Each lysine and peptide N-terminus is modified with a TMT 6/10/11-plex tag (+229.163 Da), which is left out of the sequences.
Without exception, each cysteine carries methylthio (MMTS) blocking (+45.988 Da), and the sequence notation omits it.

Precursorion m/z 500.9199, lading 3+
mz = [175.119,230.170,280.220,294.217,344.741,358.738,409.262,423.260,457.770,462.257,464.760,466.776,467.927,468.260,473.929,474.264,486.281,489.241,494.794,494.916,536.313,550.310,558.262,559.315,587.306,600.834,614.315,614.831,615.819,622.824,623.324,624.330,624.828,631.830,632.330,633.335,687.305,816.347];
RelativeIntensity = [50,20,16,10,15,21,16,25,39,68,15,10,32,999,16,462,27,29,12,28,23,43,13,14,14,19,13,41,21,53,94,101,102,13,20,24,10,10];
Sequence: KEES(ph)GQER (0.99)
Modifications: phosphorylation on S4
Molecular formula: C53[13C]8H104N15[15N]2O24P
Precursor mass error: -0.5 ppm
Share of listed intensity explained: 54%
Backbone bonds with an ion: 5 of 7
Species: Mus musculus
Measured neutral mass: 1499.738 Da
Fragment annotation: 175.12 (y(1)) | 230.17 (cleaved tag) | 294.22 (b(1)(2+)) | 358.74 (b(2)(2+)) | 423.26 (b(3)(2+)) | 457.77 (b(4)-H3PO4(2+)) | 468.26 (precursor-H3PO4(3+)) | 486.28 (b(5)-H3PO4(2+)) | 489.24 (y(4)) | 494.92 (precursor-H2O(3+)) | 550.31 (b(6)-H3PO4(2+)) | 558.26 (y(5)-H3PO4) | 614.83 (b(7)-H3PO4(2+)) | 687.31 (y(6)-H3PO4) | 816.35 (y(7)-H3PO4)

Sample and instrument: The sample originates from Mus musculus. Experimental condition: strain: C57BL/6J; material: quadriceps muscle; extract: TiO2 phosphopeptide enrichment (acetyl-lysine flow-through); sex: female; mixed groups: young, aged, aged + Corylin, pooled reference. The protein sample was treated with trypsin for digestion. Measured on Orbitrap Fusion Lumos.